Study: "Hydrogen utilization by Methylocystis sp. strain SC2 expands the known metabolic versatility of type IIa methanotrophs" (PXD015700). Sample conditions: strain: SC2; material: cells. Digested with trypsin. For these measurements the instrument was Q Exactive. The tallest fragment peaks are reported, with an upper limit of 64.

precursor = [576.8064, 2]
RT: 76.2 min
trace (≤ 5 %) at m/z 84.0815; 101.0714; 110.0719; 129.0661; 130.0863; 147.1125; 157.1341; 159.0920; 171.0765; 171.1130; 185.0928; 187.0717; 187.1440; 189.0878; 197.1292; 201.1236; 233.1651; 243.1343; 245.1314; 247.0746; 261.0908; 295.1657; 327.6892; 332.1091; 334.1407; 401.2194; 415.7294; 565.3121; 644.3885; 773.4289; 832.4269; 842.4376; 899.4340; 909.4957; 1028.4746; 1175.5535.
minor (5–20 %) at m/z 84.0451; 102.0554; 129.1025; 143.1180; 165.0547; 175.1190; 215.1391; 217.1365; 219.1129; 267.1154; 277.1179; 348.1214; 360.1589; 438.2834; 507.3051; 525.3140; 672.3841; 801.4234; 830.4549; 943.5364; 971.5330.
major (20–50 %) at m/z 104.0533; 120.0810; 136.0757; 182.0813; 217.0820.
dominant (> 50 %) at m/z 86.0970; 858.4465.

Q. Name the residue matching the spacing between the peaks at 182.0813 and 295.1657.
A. The step is 113.0844; leucine or isoleucine (L/I) has residue mass 113.0841 and matches it.

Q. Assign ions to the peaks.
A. 182.0813 is y1 +Y, 295.1657 is y2 +I, 438.2834 is b4, 525.3140 is b5 +S, 672.3841 is b6 +F, 801.4234 is b7 +E, 401.2194 is b7 2+, 858.4465 is b8 +G, 971.5330 is b9 +I, 507.3051 is b5-H2O, 327.6892 is b6-H2O 2+, 644.3885 is a6, 773.4289 is a7, 830.4549 is a8, 943.5364 is a9, 143.1180 is internal GI-CO, 171.1130 is internal GI, 187.0717 is internal EG, 201.1236 is internal IS, 277.1179 is internal FE, 334.1407 is internal FEG, 84.0451 is imm. E-H2O, 86.0970 is imm. L/I, 102.0554 is imm. E, 120.0810 is imm. F, 136.0757 is imm. Y

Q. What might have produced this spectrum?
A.
  RAPISFEGIY: 0.99